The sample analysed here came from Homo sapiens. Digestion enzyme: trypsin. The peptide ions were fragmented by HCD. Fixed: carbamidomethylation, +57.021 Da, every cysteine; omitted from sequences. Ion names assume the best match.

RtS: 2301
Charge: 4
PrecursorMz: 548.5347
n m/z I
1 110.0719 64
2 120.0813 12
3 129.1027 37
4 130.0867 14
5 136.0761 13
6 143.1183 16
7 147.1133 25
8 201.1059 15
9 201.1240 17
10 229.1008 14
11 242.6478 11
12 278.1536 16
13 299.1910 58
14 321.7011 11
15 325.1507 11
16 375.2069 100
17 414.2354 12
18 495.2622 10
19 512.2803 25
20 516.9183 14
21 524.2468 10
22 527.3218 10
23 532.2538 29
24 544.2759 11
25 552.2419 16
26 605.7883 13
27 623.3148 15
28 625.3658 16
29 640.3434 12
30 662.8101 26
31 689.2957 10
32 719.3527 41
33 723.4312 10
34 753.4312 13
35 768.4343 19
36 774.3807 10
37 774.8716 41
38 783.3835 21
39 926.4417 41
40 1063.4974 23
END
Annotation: y1+ +K 147.1133, y2+ +M 278.1536, y3+ +P 375.2069, y8+ 926.4417, y9+ +H 1063.4974, y9++ 532.2538, y10++ +F 605.7883, y11++ +N 662.8101, y13++ +QI 783.3835, y1-H2O+ 129.1027, y1-NH3+ 130.0867, y13-H2O++ 774.3807, b3-H2O+ 325.1507, b5-H2O+ 495.2622, b14-H2O++ 774.8716, p-NH3++++ 544.2759, internal-PM-CO 201.1059, internal-PM 229.1008, internal-KDIG 414.2354, imm H 110.0719, imm F 120.0813
Top candidate: (+42.01)-GKDIGLQINFHGDELHPMK (90%)
Calculated mass: 2190.0892 Da | Mass error: +9.4 ppm | Share of listed intensity explained: 62% | Protein match: Probable imidazolonepropionase (AMDHD1, Q96NU7) | Species: Homo sapiens | Measured neutral mass: 2190.110 Da | Residues the ladder does not order: G1-L6, Q7-I8, G12-H16